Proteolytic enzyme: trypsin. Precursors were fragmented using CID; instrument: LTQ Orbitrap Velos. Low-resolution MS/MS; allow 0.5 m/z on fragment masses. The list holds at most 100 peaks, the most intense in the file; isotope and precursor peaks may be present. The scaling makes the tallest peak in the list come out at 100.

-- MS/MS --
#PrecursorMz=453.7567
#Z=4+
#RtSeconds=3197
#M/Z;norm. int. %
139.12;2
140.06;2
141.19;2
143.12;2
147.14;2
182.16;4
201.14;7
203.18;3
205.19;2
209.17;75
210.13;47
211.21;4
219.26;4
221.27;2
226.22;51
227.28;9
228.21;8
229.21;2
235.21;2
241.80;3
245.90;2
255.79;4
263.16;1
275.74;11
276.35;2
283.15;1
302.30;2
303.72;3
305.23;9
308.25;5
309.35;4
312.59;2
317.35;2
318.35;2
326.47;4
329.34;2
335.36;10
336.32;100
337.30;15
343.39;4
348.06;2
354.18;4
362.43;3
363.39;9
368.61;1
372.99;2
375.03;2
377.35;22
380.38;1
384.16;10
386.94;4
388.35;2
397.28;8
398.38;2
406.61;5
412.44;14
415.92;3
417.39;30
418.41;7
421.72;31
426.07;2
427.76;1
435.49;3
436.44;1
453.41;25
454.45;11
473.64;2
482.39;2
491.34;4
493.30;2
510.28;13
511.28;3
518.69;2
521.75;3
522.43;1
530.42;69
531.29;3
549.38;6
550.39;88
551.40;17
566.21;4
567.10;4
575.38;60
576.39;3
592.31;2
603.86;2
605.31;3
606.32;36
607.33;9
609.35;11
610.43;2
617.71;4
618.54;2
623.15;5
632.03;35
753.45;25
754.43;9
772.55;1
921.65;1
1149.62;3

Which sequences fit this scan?
[+304.2054]-GEDFPANNIVK[+304.2054]
P(correct): 99%

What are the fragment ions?
550.39 y2
530.42 y7(2+)
575.38 b8(2+)
226.22 y1(2+)
606.32 b3
632.03 b9(2+)
753.45 b4
377.35 b4(2+)
551.40 y2 iso1
275.74 y2(2+)
754.43 b4 iso1
607.33 b3 iso1
491.34 b2
362.43 b1
1149.62 b8

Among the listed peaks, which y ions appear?
y1, y2 and y7.

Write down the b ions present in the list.
b1, b2, b3, b4, b8 and b9.

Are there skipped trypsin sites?
Missed sites: 0.